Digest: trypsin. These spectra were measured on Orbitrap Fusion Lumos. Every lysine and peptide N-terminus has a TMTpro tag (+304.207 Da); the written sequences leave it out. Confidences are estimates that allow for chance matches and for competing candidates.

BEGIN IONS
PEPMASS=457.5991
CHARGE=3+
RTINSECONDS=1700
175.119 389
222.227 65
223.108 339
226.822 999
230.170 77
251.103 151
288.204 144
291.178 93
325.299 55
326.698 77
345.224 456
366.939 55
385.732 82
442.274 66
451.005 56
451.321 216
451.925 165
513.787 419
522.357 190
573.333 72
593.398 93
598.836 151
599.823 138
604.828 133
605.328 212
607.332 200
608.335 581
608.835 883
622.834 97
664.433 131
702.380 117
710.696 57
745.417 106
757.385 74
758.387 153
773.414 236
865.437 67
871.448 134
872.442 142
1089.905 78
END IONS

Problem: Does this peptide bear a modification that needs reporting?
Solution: No, none.

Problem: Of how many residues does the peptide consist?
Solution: 9 amino acid residues.

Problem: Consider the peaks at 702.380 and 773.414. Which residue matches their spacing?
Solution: Taking the difference yields 71.034, in agreement with alanine (A), residue mass 71.037.

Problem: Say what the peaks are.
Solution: y1 = 175.119, b2-NH3(2+) = 291.178, b3-NH3(2+) = 326.698, y3 = 345.224, b1 = 442.274, precursor-NH3(3+) = 451.925, b6(2+) = 513.787, y5 = 573.333, b8(2+) = 598.836, y6 = 702.380, y7 = 773.414

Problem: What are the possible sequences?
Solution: HRAEIDVAR
Reliability: near certain, 99%

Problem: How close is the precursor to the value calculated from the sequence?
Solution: Using the theoretical m/z of 457.5990, one obtains an error of +0.3 ppm.

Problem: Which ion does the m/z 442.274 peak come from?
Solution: m/z 442.274 is labelled b1, which refers to the first residue (H), charge 1+.

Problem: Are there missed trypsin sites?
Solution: The number of missed sites is 1: after R2.